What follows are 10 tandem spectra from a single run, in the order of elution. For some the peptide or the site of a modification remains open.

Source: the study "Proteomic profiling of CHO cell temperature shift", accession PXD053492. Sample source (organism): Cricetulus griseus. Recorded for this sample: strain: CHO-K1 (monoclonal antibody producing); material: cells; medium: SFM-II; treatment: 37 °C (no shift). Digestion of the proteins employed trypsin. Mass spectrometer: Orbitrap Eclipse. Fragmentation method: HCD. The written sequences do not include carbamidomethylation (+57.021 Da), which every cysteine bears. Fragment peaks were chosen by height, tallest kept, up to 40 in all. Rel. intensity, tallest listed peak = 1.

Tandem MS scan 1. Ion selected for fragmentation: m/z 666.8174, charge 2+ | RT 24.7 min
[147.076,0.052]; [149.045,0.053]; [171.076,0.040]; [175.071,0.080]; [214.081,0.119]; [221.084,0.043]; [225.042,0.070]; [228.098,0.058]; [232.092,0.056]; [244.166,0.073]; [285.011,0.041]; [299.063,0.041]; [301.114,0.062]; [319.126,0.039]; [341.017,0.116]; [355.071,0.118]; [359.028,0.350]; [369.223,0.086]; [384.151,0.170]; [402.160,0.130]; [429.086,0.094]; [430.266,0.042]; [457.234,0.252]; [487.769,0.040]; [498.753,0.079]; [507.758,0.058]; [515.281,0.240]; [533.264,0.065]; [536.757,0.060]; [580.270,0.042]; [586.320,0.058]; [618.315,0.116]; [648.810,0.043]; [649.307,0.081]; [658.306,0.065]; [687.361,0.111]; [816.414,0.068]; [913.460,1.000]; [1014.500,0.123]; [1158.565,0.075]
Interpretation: SSGSTPETAPSSPK
Match confidence: 99%
Fragment ions: 147.076 = a(2), 175.071 = b(2), 214.081 = b(3)-H2O, 232.092 = b(3), 244.166 = y(2), 301.114 = b(4)-H2O, 319.126 = b(4), 402.160 = b(5)-H2O, 457.234 = y(9) 2+, 498.753 = y(10)-H2O 2+, 507.758 = y(10) 2+, 515.281 = y(5), 586.320 = y(6), 658.306 = precursor-NH3 2+, 687.361 = y(7), 816.414 = y(8), 913.460 = y(9), 1014.500 = y(10), 1158.565 = y(12)

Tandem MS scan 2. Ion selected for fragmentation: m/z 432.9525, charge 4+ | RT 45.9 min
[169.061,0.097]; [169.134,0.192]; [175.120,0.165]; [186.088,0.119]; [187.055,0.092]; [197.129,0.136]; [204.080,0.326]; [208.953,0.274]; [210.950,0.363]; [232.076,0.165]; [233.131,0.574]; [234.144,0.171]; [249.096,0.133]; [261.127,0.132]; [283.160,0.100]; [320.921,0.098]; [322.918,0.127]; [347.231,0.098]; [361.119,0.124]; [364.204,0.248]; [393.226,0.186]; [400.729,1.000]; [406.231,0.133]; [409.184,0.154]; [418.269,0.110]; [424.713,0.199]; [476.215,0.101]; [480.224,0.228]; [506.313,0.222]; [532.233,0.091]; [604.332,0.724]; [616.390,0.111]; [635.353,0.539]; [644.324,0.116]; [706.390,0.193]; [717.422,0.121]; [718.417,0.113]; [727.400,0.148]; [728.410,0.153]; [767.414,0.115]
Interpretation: AAHEALGQFCCSLHK
Match confidence: 90%
Fragment ions: 409.184 = b(4), 476.215 = y(7) 2+, 480.224 = b(5), 644.324 = y(5)
Probable second peptide in the scan: CAEIFAR/2 at m/z 433.71, with 175.120 = y(1), 232.076 = b(2), 361.119 = b(3), 393.226 = y(3), 635.353 = y(5), 706.390 = y(6)

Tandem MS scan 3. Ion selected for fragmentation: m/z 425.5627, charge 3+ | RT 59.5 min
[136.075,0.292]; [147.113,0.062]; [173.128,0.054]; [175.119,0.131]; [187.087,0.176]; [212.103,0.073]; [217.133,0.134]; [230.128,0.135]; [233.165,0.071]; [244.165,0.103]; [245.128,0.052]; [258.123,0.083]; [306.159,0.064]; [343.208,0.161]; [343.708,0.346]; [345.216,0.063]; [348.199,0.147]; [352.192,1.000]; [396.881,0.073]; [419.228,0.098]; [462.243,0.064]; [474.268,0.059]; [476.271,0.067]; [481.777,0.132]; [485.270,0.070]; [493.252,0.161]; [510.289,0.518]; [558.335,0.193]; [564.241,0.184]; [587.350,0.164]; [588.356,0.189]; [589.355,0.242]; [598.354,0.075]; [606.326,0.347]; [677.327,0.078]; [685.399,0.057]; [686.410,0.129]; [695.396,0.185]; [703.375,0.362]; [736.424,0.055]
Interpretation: LKQDILEEMR
Match confidence: 90%
Fragment ions: 175.119 = y(1), 306.159 = y(2), 485.270 = b(4), 564.241 = y(4), 598.354 = b(5), 677.327 = y(5)

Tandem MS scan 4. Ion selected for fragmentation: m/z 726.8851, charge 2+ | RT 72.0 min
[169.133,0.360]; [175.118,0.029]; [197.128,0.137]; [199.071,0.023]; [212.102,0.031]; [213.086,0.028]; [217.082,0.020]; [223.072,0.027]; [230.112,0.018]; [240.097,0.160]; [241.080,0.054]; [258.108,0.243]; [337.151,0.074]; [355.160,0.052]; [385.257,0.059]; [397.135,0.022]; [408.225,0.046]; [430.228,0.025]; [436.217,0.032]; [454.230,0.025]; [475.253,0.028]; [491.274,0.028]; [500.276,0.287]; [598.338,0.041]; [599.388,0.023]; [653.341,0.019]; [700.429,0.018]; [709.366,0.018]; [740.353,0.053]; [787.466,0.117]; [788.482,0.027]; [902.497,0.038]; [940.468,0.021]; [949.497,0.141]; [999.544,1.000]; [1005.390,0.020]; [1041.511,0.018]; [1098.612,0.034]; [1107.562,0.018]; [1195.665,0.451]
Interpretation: EQPVPDSTTLPLR
Match confidence: 99%
Fragment ions: 169.133 = internal PV-CO, 175.118 = y(1), 197.128 = internal PV, 213.086 = internal PD, 230.112 = a(2), 240.097 = b(2)-H2O, 241.080 = b(2)-NH3, 258.108 = b(2), 337.151 = b(3)-H2O, 355.160 = b(3), 385.257 = y(3), 436.217 = b(4)-H2O, 454.230 = b(4), 491.274 = y(9)-H2O 2+, 500.276 = y(9) 2+, 598.338 = y(11) 2+, 599.388 = y(5), 700.429 = y(6), 787.466 = y(7), 902.497 = y(8), 999.544 = y(9), 1098.612 = y(10), 1195.665 = y(11)

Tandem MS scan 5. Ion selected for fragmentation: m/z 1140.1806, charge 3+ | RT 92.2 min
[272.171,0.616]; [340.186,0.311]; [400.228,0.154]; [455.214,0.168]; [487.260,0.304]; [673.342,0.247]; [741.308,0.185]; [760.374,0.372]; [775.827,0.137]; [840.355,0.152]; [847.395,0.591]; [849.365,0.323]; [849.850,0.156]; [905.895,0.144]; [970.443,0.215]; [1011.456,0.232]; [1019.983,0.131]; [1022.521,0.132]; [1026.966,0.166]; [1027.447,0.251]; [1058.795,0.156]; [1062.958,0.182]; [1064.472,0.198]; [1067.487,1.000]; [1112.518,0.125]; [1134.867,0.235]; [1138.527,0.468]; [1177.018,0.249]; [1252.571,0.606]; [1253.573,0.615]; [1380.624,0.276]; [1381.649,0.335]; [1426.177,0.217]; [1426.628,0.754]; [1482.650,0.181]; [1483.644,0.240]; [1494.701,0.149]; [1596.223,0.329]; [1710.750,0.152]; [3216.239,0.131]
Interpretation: DIPELPEREEGEGEESELQNAGYSSWSQPR
Match confidence: 90%
Fragment ions: 272.171 = y(2), 340.186 = internal IPE, 400.228 = y(3), 455.214 = b(4), 487.260 = y(4), 673.342 = y(5), 760.374 = y(6), 847.395 = y(7), 1011.456 = b(18)-NH3 2+, 1067.487 = y(9), 1138.527 = y(10), 1252.571 = y(11), 1253.573 = y(11) 13C, 1380.624 = y(12), 1482.650 = y(26) 2+

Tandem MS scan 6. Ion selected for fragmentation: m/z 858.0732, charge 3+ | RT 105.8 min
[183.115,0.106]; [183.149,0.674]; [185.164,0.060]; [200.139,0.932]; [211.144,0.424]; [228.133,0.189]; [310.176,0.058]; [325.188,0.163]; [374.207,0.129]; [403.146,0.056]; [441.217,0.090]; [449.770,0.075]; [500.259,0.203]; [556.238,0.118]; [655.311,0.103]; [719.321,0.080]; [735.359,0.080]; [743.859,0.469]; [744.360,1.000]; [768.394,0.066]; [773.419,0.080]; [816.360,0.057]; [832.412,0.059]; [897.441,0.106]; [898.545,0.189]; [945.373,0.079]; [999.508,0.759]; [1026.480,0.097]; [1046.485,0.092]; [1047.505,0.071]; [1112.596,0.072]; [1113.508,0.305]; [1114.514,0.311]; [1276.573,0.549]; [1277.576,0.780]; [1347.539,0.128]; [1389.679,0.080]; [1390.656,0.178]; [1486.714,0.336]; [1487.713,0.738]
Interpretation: MAEQQDLETDADLLPEQEDLIR
Match confidence: 60%
Fragment ions: 500.259 = y(8) 2+, 773.419 = y(6), 816.360 = b(7), 999.508 = y(8), 1112.596 = y(9), 1347.539 = b(12)
Probable second peptide in the scan: NLPIYSEEIVDMYK/2 at m/z 857.42, with 228.133 = b(2), 310.176 = y(2), 325.188 = b(3), 441.217 = y(3), 655.311 = y(5), 768.394 = y(6), 897.441 = y(7), 1026.480 = y(8), 1113.508 = y(9), 1276.573 = y(10), 1486.714 = y(12)

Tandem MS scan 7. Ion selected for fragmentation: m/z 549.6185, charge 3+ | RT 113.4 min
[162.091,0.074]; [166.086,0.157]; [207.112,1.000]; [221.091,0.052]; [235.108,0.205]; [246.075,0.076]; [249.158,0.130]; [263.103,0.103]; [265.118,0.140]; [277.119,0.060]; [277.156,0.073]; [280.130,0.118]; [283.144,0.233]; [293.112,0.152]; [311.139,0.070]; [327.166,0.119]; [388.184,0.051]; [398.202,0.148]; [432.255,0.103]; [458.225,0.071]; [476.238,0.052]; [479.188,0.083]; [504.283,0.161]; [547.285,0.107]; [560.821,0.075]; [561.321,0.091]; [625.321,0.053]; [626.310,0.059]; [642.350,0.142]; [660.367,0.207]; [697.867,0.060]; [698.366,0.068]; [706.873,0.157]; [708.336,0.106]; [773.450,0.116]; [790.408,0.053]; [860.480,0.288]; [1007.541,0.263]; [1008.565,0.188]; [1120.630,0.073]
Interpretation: SFEYLFSLIDREK
Match confidence: 99%
Fragment ions: 207.112 = a(2), 235.108 = b(2), 249.158 = internal YL-CO, 265.118 = internal EY-CO, 277.119 = internal FE, 277.156 = internal YL, 293.112 = internal EY, 432.255 = y(3), 504.283 = y(8) 2+, 547.285 = y(4), 560.821 = y(9) 2+, 561.321 = y(9) 2+ 13C, 642.350 = y(10) 2+, 660.367 = y(5), 697.867 = y(11)-H2O 2+, 698.366 = y(11)-NH3 2+, 706.873 = y(11) 2+, 773.450 = y(6), 860.480 = y(7), 1007.541 = y(8), 1120.630 = y(9)

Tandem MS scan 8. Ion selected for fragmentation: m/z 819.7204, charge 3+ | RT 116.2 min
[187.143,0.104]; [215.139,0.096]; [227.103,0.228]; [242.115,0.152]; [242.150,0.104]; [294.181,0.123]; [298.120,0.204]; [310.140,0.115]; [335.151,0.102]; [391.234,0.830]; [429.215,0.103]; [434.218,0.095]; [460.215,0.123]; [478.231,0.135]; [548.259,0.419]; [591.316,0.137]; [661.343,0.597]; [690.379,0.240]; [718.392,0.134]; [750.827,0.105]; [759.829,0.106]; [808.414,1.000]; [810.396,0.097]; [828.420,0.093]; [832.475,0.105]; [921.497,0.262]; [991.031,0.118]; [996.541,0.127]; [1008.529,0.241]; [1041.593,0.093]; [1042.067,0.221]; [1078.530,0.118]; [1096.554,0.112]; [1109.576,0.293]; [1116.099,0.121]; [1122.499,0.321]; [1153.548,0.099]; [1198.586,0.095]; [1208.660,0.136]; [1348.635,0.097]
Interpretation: LSGGYLVDDSDPETSLFINVCR
Match confidence: 99%
Fragment ions: 227.103 = internal PE, 335.151 = y(2), 434.218 = y(3), 460.215 = b(5)-H2O, 478.231 = b(5), 548.259 = y(4), 591.316 = b(6), 661.343 = y(5), 690.379 = b(7), 808.414 = y(6), 921.497 = y(7), 1008.529 = y(8), 1109.576 = y(9), 1122.499 = b(11)

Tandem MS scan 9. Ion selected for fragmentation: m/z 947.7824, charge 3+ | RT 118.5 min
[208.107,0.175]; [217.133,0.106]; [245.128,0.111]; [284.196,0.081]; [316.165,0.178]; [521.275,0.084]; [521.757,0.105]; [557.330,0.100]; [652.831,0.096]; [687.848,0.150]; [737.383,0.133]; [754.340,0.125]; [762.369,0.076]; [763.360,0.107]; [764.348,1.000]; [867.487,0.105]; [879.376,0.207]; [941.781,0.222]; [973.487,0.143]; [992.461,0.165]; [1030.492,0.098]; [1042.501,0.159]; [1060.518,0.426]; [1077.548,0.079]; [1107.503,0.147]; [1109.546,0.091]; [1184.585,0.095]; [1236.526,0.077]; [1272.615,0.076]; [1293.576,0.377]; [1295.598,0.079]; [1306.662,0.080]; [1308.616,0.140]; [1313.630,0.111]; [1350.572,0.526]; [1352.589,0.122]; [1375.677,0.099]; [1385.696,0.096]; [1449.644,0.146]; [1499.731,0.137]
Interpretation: QPPWRDPLSPFAVGGEDLDPFGCQR
Match confidence: 90%
Fragment ions: 208.107 = b(2)-H2O, 217.133 = internal PF-CO, 245.128 = internal PF, 316.165 = internal PFA, 652.831 = b(11)-NH3 2+, 687.848 = b(12)-H2O 2+, 737.383 = b(13)-H2O 2+, 762.369 = b(6)-H2O, 763.360 = b(6)-NH3, 764.348 = y(6), 879.376 = y(7), 941.781 = precursor-H2O 3+, 973.487 = b(8)-NH3, 992.461 = y(8), 1030.492 = b(19)-H2O 2+, 1060.518 = b(9)-NH3, 1077.548 = b(9), 1107.503 = y(9), 1236.526 = y(10), 1308.616 = y(23) 2+, 1350.572 = y(12), 1375.677 = b(12)-NH3, 1449.644 = y(13)

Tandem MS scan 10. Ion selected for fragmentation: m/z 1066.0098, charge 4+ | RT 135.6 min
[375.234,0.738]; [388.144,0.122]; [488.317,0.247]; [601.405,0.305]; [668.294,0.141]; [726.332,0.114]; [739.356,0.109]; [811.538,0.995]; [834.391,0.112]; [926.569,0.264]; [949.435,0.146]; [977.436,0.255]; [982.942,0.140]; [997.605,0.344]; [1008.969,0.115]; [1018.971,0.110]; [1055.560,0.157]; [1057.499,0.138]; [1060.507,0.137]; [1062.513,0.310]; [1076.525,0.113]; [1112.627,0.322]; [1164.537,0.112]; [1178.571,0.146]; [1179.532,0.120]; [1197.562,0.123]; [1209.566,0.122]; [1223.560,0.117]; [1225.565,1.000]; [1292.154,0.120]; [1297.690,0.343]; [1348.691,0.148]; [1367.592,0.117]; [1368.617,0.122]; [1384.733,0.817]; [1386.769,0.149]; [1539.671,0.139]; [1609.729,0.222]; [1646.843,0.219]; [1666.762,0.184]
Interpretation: KSDLFQDDLYPDTAGPEAALEAEDWVSGQDADPILISLR
Match confidence: 90%
Fragment ions: 375.234 = y(3), 388.144 = internal SGQD, 488.317 = y(4), 601.405 = y(5), 811.538 = y(7), 834.391 = b(7), 926.569 = y(8), 949.435 = b(8), 997.605 = y(9), 1008.969 = b(19)-H2O 2+, 1062.513 = b(9), 1112.627 = y(10), 1225.565 = b(10), 1297.690 = y(12), 1384.733 = y(13), 1609.729 = b(14), 1666.762 = b(15)